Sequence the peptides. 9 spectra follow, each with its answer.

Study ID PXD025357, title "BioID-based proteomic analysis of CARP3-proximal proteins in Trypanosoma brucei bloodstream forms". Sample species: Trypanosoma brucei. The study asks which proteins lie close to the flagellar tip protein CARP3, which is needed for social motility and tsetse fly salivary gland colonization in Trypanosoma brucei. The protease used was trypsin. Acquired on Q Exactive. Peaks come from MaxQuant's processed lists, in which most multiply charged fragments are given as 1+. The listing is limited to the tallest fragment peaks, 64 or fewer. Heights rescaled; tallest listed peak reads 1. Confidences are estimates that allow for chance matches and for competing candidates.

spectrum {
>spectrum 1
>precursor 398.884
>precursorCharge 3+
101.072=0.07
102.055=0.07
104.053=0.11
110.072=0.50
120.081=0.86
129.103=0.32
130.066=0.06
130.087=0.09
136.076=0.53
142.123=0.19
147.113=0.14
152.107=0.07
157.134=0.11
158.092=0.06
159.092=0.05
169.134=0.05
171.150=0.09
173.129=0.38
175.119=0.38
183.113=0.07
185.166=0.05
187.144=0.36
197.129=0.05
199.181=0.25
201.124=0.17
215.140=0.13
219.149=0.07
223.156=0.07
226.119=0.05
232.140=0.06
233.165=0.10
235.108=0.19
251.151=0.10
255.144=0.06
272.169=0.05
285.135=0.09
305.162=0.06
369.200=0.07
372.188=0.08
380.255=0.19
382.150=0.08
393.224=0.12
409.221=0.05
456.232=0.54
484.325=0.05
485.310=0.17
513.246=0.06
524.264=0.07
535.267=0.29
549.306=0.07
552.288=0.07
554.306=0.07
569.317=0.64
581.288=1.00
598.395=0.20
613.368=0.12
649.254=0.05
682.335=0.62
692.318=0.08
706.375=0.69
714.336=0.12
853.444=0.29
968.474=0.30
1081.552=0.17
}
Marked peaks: 175.119 y1 +R; 232.140 y2 +G; 369.200 y3 +H; 456.232 y4 +S; 569.317 y5 +L; 706.375 y6 +H; 853.444 y7 +F; 968.474 y8 +D; 1081.552 y9 +L; 158.092 y1-NH3; 552.288 y5-NH3; 199.181 a2; 513.246 internal LDFH; 110.072 imm(H); 120.081 imm(F)
Peptide call: LLDFHLSHGR
Confidence: 99%

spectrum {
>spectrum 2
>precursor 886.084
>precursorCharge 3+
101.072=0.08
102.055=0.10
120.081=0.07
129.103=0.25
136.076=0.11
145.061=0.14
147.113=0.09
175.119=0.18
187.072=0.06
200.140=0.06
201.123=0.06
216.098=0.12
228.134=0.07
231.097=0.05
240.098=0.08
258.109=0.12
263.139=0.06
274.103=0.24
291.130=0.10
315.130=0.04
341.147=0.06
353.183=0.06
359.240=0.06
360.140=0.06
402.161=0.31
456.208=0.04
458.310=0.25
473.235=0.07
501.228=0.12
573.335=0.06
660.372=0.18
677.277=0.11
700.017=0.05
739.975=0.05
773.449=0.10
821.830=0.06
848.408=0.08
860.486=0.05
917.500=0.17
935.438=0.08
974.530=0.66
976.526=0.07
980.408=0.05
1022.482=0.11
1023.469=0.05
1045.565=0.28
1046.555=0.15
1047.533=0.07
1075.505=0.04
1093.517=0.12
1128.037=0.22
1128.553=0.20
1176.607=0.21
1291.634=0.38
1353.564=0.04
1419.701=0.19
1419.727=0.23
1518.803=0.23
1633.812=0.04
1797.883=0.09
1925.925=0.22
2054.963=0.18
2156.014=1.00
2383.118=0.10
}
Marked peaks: 175.119 y1 +R; 359.240 y3 +AI; 458.310 y4 +V; 573.335 y5 +D; 660.372 y6 +S; 773.449 y7 +L; 860.486 y8 +S; 917.500 y9 +G; 974.530 y10 +G; 1045.565 y11 +A; 1176.607 y12 +M; 1291.634 y13 +D; 1419.727 y14 +K; 1518.803 y15 +V; 1633.812 y16 +D; 1925.925 y18 +EY; 2054.963 y19 +E; 2156.014 y20 +T; 1128.037 y21^2 +V; 2383.118 y22 +Q; 145.061 b2 +SG; 274.103 b3 +E; 402.161 b4 +Q; 501.228 b5 +V; 473.235 a5; 187.072 internal GE; 200.140 internal QV-CO; 201.123 internal VT; 228.134 internal QV; 231.097 internal TE; 240.098 internal EQ-H2O; 258.109 internal EQ; 315.130 internal GEQ; 360.140 internal TEE; 101.072 imm(Q); 102.055 imm(E); 136.076 imm(Y)
Peptide call: SGEQVTEEYDVKDMAGGSLSDVAIR
Confidence: 99%

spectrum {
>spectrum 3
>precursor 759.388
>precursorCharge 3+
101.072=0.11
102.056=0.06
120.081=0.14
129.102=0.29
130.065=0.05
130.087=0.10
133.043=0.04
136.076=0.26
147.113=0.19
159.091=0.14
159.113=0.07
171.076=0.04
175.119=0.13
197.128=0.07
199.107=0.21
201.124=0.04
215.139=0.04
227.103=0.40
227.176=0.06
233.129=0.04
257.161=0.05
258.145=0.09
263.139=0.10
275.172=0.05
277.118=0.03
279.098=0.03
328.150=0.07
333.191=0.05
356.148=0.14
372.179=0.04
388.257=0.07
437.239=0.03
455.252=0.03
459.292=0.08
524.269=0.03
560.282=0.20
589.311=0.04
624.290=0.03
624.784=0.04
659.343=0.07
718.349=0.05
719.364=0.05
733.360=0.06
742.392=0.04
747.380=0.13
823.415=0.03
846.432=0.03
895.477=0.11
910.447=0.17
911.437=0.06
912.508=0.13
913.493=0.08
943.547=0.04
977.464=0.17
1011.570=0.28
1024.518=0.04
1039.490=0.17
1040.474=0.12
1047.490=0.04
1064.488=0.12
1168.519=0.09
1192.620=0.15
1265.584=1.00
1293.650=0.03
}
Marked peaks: 147.113 y1 +K; 275.172 y2 +Q; 388.257 y3 +L; 459.292 y4 +A; 747.380 y6 +C[+57.0215]Q; 910.447 y7 +Y; 1039.490 y8 +E; 1168.519 y9 +E; 1265.584 y10 +P; 742.392 b6; 912.508 b8 +LG; 1011.570 b9 +V; 129.102 y1-H2O; 130.087 y1-NH3; 257.161 y2-H2O; 258.145 y2-NH3; 624.290 y10-H2O^2; 624.784 y10-NH3^2; 895.477 b8-NH3; 197.128 internal VP; 199.107 internal PE-CO; 227.103 internal PE; 356.148 internal PEE; 372.179 internal ELE; 101.072 imm(Q); 102.056 imm(E); 133.043 imm(C(cam)); 136.076 imm(Y)
Peptide call: LKELEELGVPEEYC[+57.0215]QALQK
Confidence: 99%

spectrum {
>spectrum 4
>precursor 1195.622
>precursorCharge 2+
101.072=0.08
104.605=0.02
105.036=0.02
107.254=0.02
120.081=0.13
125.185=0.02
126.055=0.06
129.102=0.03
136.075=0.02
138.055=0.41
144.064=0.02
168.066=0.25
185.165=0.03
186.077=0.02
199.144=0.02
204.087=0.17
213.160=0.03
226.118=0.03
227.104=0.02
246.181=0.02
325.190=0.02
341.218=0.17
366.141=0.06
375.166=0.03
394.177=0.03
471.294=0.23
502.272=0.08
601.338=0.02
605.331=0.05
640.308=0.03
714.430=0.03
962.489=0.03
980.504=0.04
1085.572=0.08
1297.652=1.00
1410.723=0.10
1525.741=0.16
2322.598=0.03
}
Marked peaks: 502.272 y5; 601.338 y6 +V; 714.430 y7 +L; 1085.572 y11; 1297.652 y13 +PD; 1410.723 y14 +I; 1525.741 y15 +D; 213.160 b2 +VI; 341.218 b3 +Q; 605.331 b5 +YT; 980.504 b8 +FLD; 962.489 b8-H2O; 185.165 a2; 101.072 imm(Q); 120.081 imm(F); 136.075 imm(Y)
Peptide call: VIQYTFLDIPDNAADLVANAAR
Confidence: 90%

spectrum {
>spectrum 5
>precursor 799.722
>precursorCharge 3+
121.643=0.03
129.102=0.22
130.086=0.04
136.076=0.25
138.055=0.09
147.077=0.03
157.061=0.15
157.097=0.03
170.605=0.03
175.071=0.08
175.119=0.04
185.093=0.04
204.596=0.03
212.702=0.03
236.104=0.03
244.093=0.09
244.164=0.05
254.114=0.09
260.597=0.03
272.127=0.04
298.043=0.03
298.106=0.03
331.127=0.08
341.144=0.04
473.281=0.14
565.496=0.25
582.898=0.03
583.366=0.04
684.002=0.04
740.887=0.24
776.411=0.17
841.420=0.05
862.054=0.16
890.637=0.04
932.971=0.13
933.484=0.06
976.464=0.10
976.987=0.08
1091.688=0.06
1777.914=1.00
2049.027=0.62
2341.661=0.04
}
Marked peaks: 175.119 y1 +R; 473.281 y4 +INA; 740.887 y14^2; 776.411 y15^2 +A; 1777.914 y17 +PE; 932.971 y18^2 +S; 2049.027 y20 +PS; 175.071 b2 +SS; 157.061 b2-H2O; 244.093 b3-H2O; 331.127 b4-H2O; 147.077 a2; 157.097 internal SP-CO; 185.093 internal SP
Peptide call: SSSSPSSPEAPASSPLKPDDINAR
Confidence: 90%

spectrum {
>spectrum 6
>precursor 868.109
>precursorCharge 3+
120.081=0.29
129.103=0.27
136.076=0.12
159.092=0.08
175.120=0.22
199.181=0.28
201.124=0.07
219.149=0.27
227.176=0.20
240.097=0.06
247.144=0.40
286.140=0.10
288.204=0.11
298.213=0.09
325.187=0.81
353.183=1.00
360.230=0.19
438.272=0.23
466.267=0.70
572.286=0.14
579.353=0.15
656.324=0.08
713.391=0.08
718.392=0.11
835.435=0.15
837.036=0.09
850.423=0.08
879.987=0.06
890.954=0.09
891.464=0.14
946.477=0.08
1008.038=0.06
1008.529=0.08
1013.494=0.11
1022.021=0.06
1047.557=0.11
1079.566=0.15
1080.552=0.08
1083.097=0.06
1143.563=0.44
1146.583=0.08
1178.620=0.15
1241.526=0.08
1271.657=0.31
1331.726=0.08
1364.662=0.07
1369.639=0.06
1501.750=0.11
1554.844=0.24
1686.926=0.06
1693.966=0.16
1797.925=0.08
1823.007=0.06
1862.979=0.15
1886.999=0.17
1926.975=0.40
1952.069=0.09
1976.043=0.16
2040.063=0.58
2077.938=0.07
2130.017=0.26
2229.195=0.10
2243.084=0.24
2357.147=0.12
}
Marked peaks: 175.120 y1 +R; 718.392 y7; 946.477 y9 +EV; 1047.557 y10 +T; 1364.662 y13 +SMV; 1501.750 y14 +H; 2130.017 y20; 2243.084 y21 +L; 247.144 b2 +VF; 360.230 b3 +L; 1143.563 b21^2; 2357.147 b22 +A; 219.149 a2; 286.140 internal LGD; 120.081 imm(F)
Peptide call: VFLLGDEDVIHSMVTEVSNTVAAR
Confidence: 90%

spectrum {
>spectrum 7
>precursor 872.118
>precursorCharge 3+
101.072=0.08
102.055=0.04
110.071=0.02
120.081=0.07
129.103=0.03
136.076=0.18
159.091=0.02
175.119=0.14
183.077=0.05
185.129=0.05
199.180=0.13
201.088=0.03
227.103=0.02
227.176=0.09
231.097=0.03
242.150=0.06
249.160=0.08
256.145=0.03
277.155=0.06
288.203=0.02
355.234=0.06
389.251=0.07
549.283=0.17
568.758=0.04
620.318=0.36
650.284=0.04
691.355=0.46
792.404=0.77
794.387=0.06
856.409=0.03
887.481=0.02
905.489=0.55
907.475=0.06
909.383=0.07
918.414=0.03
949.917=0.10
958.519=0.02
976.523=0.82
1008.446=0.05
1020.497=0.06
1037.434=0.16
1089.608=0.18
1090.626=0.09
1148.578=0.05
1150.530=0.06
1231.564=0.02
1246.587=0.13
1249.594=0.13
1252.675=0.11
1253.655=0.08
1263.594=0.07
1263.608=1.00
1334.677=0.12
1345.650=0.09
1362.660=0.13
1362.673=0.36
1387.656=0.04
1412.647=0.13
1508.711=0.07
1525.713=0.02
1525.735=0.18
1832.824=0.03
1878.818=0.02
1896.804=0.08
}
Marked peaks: 175.119 y1 +R; 288.203 y2 +L; 389.251 y3 +T; 549.283 y4 +C[+57.0215]; 620.318 y5 +A; 691.355 y6 +A; 792.404 y7 +T; 905.489 y8 +L; 976.523 y9 +A; 1089.608 y10 +I; 1252.675 y11 +Y; 227.176 b2 +IL; 355.234 b3 +Q; 1148.578 b10; 1263.608 b11 +D; 1362.673 b12 +V; 1525.735 b13 +Y; 887.481 y8-H2O; 958.519 y9-H2O; 1246.587 b11-NH3; 1345.650 b12-NH3; 1508.711 b13-NH3; 199.180 a2; 1334.677 a12; 185.129 internal IA; 242.150 internal LQ; 249.160 internal YI-CO; 277.155 internal YI; 101.072 imm(Q); 110.071 imm(H); 136.076 imm(Y)
Peptide call: ILQSAQHNQQDVYIALTAAC[+57.0215]TLR
Confidence: 99%

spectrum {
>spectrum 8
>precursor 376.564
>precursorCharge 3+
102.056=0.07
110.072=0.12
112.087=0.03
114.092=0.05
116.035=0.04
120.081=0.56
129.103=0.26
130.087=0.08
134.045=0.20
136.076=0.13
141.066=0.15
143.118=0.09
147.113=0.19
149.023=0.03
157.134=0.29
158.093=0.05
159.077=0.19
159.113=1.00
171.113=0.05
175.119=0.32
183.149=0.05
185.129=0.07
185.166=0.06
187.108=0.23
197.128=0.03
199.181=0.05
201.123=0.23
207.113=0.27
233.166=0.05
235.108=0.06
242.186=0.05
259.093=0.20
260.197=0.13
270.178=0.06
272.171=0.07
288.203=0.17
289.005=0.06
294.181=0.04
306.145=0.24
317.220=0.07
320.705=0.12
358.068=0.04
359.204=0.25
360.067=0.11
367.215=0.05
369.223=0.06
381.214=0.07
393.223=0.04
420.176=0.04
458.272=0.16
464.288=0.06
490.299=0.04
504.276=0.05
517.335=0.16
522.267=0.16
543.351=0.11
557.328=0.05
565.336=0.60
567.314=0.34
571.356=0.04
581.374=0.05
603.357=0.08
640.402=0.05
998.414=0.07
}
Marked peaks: 175.119 y1 +R; 272.171 y2 +P; 359.204 y3 +S; 458.272 y4 +V; 571.356 y5 +L; 242.186 b2 +KL; 557.328 b5 +SVE; 158.093 y1-NH3; 102.056 imm(E); 112.087 imm(R-NH3)
Peptide call: KLSVELVSPR
Confidence: 90%

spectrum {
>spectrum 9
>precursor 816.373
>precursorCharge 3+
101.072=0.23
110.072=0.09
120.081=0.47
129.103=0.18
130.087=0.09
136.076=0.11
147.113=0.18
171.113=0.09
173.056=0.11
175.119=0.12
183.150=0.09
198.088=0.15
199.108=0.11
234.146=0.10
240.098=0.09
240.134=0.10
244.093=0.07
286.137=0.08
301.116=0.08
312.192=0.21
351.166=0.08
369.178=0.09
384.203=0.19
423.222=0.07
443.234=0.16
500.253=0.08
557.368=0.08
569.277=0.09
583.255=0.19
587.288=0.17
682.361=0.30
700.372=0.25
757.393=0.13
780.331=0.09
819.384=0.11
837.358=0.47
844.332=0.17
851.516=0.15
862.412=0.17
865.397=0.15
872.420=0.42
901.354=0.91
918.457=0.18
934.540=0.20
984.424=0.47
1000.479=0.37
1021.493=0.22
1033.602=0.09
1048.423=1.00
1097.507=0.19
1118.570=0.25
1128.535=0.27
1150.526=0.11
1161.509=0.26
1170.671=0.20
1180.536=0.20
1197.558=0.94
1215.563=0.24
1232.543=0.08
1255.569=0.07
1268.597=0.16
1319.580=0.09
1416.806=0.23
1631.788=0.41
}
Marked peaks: 147.113 y1 +K; 423.222 y3 +FE; 583.255 y4 +C[+57.0215]; 844.332 y6 +NM[+15.9949]; 901.354 y7 +G; 1048.423 y8 +F; 1161.509 y9 +L; 1232.543 y10 +A; 1319.580 y11 +S; 199.108 b2 +TP; 312.192 b3 +I; 443.234 b4 +M; 500.253 b5 +G; 587.288 b6 +S; 700.372 b7 +I; 757.393 b8 +G; 872.420 b9 +D; 1000.479 b10 +Q; 1128.535 b11 +Q; 1215.563 b12 +S; 129.103 y1-H2O; 130.087 y1-NH3; 780.331 y6-CH4SO; 984.424 y8-CH4SO; 1097.507 y9-CH4SO; 837.358 y14-NH3^2; 569.277 b6-H2O; 682.361 b7-H2O; 1197.558 b12-H2O; 1268.597 b13-H2O; 171.113 a2; 173.056 internal GD; 244.093 internal DQ; 301.116 internal GDQ; 101.072 imm(Q); 120.081 imm(F)
Peptide call: TPIMGSIGDQQSALFGNM[+15.9949]C[+57.0215]FEK
Confidence: 95%